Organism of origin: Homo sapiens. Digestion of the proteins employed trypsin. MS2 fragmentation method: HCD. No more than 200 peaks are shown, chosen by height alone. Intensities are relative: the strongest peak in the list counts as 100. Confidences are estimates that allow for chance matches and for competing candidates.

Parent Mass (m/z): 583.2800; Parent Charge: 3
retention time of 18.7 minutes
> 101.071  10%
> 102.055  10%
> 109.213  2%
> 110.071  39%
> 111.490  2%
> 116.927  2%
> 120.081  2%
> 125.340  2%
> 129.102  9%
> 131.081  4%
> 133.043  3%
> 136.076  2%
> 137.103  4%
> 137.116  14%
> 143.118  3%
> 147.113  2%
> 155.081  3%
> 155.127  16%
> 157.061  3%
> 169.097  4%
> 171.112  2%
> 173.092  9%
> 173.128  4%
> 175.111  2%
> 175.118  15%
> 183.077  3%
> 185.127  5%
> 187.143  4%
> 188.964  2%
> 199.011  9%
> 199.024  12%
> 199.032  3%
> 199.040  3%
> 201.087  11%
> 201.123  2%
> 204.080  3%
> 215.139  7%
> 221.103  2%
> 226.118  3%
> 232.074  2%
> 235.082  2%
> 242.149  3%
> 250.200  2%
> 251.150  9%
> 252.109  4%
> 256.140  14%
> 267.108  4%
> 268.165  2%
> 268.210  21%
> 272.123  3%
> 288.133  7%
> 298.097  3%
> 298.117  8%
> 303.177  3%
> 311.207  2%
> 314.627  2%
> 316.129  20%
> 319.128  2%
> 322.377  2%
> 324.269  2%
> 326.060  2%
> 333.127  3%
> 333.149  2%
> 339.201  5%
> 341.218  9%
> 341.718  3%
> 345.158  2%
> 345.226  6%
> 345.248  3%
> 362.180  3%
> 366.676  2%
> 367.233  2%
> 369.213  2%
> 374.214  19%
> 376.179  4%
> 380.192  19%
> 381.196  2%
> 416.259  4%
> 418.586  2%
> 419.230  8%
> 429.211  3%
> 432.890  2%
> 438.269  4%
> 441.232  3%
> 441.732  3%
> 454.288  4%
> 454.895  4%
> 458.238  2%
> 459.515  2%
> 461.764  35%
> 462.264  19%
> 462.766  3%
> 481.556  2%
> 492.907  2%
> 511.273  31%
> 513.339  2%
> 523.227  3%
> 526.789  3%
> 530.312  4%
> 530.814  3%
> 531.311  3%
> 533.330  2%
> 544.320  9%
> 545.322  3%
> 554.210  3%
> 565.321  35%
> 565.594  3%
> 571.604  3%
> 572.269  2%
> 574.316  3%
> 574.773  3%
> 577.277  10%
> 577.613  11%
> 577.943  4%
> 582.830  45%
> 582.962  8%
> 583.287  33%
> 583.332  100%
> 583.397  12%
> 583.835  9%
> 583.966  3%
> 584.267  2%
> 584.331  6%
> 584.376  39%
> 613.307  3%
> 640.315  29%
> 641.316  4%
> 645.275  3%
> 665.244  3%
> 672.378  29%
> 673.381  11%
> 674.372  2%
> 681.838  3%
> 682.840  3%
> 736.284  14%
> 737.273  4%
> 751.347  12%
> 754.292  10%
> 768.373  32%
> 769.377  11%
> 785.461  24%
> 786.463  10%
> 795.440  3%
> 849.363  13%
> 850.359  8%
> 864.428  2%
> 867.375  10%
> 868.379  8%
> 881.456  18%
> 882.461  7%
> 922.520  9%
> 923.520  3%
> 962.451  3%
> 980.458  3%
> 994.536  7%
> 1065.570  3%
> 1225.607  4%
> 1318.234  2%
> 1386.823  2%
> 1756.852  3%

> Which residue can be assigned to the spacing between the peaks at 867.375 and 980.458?
Delta = 113.083; match: leucine or isoleucine (L/I) (residue mass 113.084).

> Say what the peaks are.
175.118 is y1 +R, 303.177 is y2 +Q, 374.214 is y3 +A, 511.273 is y4 +H, 256.140 is y4 2+, 640.315 is y5 +E, 768.373 is y6 +Q, 881.456 is y7 +L, 441.232 is y7 2+, 994.536 is y8 +L, 1065.570 is y9 +A, 1225.607 is y10 +C[Carbamidomethyl], 613.307 is y10 2+, 681.838 is y11 2+ +H, 492.907 is y12 3+ +N, 201.087 is b2 +EA, 272.123 is b3 +A, 523.227 is b5 +NH, 754.292 is b7 +C[Carbamidomethyl]A, 867.375 is b8 +L, 980.458 is b9 +L, 751.347 is y6-NH3, 376.179 is y6-NH3 2+, 864.428 is y7-NH3, 183.077 is b2-H2O, 665.244 is b6-H2O, 333.127 is b6-H2O 2+, 736.284 is b7-H2O, 849.363 is b8-H2O, 962.451 is b9-H2O, 102.055 is a1, 173.092 is a2, 577.277 is precursor-H2O 3+, 185.127 is internal-AL, 204.080 is internal-C[Carbamidomethyl]A-CO, 232.074 is internal-C[Carbamidomethyl]A, 242.149 is internal-LQ, 252.109 is internal-NH, 267.108 is internal-EH, 298.097 is internal-HC[Carbamidomethyl], 345.158 is internal-C[Carbamidomethyl]AL, 101.071 is Imm-Q, 110.071 is Imm-H, 133.043 is Imm-C(cam), 441.732 is y7 2+ M+1, 577.613 is precursor-H2O 3+ M+1, 577.943 is precursor-H2O 3+ M+2, 641.316 is y5 M+1, 769.377 is y6 M+1, 850.359 is b8-H2O M+1, 868.379 is b8 M+1, 882.461 is y7 M+1

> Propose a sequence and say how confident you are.
EAANHC[Carbamidomethyl]ALLQEHAQR - 99%